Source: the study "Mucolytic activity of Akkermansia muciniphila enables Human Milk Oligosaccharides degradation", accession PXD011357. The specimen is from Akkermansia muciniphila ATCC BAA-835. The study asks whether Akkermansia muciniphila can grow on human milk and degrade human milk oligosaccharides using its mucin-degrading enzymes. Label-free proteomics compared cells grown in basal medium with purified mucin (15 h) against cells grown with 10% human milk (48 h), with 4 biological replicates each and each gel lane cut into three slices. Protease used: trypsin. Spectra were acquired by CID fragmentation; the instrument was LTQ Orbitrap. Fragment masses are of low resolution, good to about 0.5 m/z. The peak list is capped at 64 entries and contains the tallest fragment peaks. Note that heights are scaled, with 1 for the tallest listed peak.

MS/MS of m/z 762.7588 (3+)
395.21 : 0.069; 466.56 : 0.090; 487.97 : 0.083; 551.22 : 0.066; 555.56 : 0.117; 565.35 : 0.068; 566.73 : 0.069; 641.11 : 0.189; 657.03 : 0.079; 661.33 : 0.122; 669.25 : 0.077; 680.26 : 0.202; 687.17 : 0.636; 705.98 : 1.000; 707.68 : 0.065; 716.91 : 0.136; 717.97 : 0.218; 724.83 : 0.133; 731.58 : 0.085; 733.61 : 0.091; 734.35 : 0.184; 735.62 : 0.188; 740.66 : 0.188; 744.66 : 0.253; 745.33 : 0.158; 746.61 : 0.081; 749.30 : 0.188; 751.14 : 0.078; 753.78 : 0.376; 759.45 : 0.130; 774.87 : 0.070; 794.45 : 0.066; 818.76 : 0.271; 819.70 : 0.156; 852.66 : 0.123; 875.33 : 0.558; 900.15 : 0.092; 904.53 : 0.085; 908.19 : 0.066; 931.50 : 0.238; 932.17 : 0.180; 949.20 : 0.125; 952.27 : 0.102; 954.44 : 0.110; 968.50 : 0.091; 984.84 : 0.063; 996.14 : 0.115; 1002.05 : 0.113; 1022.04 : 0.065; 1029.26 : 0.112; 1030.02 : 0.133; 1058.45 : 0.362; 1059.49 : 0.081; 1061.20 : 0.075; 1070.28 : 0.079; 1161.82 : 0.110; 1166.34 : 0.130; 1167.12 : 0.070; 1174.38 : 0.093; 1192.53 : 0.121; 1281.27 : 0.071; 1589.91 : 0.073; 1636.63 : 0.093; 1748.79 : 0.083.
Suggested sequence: GLGPVLIVAEGWSVDLPAEVHK
Confidence: confident
PTMs: none
Elemental formula: C106H168N26O30
Matched intensity: 52%
Bonds covered: 16 of 21
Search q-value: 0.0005
Protein: L-fucose isomerase (fucI, B2UN39)
Protein positions: 467-488
Species: Akkermansia muciniphila
Residues whose order the peaks leave open: G1-L2, P4-V5, S13-V14, D15-L16, A18-E19
Peak annotations: 705.98 y20^3, 687.17 y19^3, 875.33 y16^2, 1058.45 y20^2, 818.76 y15^2, 931.50 b10-H2O, 680.26 y6, 641.11 y11^2, 749.30 b8, 734.35 y13^2, 932.17 y17^2, 1030.02 y19^2, 724.83 y13-H2O^2, 852.66 b17^2, 1192.53 b12, 1002.05 b20^2, 952.27 b19^2, 1636.63 y15, 1070.28 b21^2, 669.25 y12^2, 565.35 y5-H2O, 908.19 y8